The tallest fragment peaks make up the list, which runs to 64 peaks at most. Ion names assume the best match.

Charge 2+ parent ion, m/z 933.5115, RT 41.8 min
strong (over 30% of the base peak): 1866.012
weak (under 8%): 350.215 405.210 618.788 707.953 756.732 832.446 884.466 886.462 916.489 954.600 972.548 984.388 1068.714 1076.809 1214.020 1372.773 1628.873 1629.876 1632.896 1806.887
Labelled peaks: p at 1866.012 | y15 at 1629.876 | b3 at 350.215 | y9 at 972.548
Leading candidate: VHLSAEEKEAVLGLWGK
Match confidence: 0.60
Other contenders: none close
Observed mass: 1865.008 Da

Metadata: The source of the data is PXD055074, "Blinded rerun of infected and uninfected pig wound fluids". Sample organism: Sus scrofa domesticus. Blinded re-analysis of 12 day-1 wound fluid samples from minipig partial thickness wounds that were infected with Staphylococcus aureus, Pseudomonas aeruginosa, or left uninfected (4 per group), to test whether the peptide extraction and LC-MS/MS peptidomics workflow is reproducible. Sample order was randomized and the key kept secret. Recorded for this sample: material: wound fluid from dressing; time: 24 hours post infection (day 1); extract: endogenous peptides (30 kDa filtrate). The protease used was trypsin. The instrument was timsTOF HT.